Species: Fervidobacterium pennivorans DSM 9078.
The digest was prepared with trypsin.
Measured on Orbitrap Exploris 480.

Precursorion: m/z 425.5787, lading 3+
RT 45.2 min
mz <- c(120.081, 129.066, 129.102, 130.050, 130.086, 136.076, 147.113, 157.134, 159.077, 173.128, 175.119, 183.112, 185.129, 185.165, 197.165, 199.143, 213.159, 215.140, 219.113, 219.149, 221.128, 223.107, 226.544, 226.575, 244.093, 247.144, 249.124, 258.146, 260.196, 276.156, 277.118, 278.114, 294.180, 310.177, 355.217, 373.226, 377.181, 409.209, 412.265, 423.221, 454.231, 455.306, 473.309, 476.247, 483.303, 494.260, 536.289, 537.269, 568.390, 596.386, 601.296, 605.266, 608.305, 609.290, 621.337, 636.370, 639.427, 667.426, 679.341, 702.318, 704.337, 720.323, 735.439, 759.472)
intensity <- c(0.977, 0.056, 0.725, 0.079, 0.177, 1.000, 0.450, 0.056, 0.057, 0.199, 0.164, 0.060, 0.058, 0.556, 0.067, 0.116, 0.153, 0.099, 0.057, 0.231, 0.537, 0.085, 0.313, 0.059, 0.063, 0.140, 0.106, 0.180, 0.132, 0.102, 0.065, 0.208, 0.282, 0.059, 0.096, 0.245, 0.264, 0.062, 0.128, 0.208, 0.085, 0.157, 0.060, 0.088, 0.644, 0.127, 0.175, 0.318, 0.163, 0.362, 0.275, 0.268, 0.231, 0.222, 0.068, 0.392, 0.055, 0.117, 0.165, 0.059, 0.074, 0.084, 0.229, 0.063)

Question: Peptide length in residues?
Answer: 13 amino acid residues.

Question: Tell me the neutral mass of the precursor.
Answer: (m/z − 1.00728) × 3 = 1273.714 Da.

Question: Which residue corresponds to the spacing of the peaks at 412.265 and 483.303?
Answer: For a gap of 71.038, the match is alanine (A), with residue mass 71.037.

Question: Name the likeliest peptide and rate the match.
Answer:
1) RAAIALAAGADFK (0.99)

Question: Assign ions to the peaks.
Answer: {"imm(F)": 120.081, "y1-H2O": 129.102, "y1-NH3": 130.086, "y1": 147.113, "int GAD": 244.093, "y2": 294.180, "y3": 409.209, "b4": 412.265, "a5": 455.306, "b5": 483.303, "y5": 537.269, "a6": 568.390, "b6": 596.386, "y6": 608.305, "a7": 639.427, "b7": 667.426, "y7": 679.341}

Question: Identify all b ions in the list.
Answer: b4, b5, b6 and b7.